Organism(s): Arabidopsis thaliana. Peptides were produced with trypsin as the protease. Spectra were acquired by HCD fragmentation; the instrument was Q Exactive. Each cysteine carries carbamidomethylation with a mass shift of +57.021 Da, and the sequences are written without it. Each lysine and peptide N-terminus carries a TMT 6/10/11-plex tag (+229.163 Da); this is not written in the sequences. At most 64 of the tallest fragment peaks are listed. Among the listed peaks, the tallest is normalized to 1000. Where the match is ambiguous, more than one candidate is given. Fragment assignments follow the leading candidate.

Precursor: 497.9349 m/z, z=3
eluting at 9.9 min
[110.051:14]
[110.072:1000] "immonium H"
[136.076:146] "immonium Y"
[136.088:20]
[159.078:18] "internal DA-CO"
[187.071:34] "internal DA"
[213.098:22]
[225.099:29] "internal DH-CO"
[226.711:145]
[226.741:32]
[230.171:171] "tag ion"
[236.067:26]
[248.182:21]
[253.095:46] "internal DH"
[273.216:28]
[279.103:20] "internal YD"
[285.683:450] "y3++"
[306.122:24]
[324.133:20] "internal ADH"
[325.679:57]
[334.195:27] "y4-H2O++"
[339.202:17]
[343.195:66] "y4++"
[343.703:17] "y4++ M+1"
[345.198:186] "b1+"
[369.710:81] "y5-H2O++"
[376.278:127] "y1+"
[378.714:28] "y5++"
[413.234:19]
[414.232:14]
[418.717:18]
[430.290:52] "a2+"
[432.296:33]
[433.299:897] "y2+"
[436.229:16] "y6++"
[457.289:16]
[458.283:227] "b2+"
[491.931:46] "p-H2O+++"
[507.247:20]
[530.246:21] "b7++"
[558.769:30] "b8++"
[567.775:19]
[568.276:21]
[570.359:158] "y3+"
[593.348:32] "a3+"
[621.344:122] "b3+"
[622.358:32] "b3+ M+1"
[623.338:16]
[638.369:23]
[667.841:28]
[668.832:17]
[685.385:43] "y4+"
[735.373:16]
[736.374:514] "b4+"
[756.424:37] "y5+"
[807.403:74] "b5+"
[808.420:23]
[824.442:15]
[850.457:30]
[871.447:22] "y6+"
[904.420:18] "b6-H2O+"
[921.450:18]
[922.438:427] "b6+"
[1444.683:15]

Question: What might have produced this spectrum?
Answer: DLYDADHGK
Probability: 0.90

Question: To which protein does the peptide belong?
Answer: ATP sulfurylase 1, chloroplastic (APS1, Q9LIK9), residues 363 to 371; number of other genes with the same peptide: 5.

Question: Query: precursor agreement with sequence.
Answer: m/z (calc) = 497.9330; error = +3.9 ppm.

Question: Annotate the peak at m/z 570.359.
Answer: m/z 570.359 is identified as y3+, representing the last 3 residues (HGK), charge 1+.

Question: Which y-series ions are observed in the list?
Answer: y1, y2, y3, y4, y5 and y6.